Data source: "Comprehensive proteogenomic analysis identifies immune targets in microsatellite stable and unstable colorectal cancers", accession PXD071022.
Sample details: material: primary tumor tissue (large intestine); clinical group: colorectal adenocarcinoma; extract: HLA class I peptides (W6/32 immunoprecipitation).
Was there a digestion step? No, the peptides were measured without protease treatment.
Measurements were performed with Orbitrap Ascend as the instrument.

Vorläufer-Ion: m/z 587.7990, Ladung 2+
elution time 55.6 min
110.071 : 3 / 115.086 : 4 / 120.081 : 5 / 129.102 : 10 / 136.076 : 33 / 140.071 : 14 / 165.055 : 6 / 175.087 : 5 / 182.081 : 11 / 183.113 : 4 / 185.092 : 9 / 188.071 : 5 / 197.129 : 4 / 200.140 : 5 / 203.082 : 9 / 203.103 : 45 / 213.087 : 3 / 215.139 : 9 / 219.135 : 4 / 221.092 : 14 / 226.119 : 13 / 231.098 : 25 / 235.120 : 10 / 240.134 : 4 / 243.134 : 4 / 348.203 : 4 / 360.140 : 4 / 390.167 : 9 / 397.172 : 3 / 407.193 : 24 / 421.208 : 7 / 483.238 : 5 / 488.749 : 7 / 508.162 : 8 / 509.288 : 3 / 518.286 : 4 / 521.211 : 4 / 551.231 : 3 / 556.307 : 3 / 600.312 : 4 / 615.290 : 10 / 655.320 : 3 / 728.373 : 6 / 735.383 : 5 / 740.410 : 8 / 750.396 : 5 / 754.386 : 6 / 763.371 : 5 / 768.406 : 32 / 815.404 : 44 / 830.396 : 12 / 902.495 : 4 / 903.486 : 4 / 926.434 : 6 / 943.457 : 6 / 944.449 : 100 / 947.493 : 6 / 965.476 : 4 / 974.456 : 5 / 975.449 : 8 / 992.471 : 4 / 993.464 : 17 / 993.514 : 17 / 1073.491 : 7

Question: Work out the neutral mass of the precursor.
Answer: 1173.583 Da, the result of (m/z minus 1.00728) times 2.

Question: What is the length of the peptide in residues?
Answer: The peptide has 9 residues.

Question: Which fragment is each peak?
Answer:
  182.081 y(1)
  407.193 y(3)
  754.386 y(6)
  421.208 b(3)
  655.320 b(5)
  768.406 b(6)
  993.514 b(8)
  390.167 y(3)-NH3
  240.134 b(2)-H2O
  750.396 b(6)-H2O
  488.749 b(8)-NH3++
  740.410 a(6)
  348.203 internal PHL
  110.071 H immonium
  136.076 Y immonium

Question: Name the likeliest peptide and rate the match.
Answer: KEYPHLPQY
Reliability: near certain
Probably mixed in: TEESLRNYY (2+), giving b(2) 231.098, b(3) 360.140, y(4) 615.290, y(5) 728.373, y(6) 815.404, b(7) 830.396, y(7) 944.449, b(8) 993.464, y(8) 1073.491